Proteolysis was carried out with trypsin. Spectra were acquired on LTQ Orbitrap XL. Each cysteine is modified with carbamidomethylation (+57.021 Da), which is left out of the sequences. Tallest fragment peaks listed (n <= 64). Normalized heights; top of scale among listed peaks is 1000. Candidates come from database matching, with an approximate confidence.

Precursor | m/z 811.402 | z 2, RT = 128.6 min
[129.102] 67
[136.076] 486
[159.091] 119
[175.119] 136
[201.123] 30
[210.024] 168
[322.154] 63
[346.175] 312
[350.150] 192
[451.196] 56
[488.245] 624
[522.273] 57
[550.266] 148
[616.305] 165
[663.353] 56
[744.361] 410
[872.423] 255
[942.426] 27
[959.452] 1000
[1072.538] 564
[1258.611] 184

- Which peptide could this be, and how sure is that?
  * VTYWLSQGAQPSER | 99%

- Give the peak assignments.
  136.076 [imm. Y], 159.091 [imm. W], 175.119 [y1], 201.123 [b2], 322.154 [internal YW-CO], 346.175 [b3-H2O], 350.150 [internal YW], 451.196 [internal TYW], 488.245 [y4], 522.273 [a4], 550.266 [b4], 616.305 [y5], 663.353 [b5], 744.361 [y7], 872.423 [y8], 942.426 [y9-NH3], 959.452 [y9], 1072.538 [y10], 1258.611 [y11]

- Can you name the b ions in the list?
  b2, b4 and b5.

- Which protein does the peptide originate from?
  Small ribosomal subunit protein bS16 (rpsP, Q88MV6), residues 57 to 70.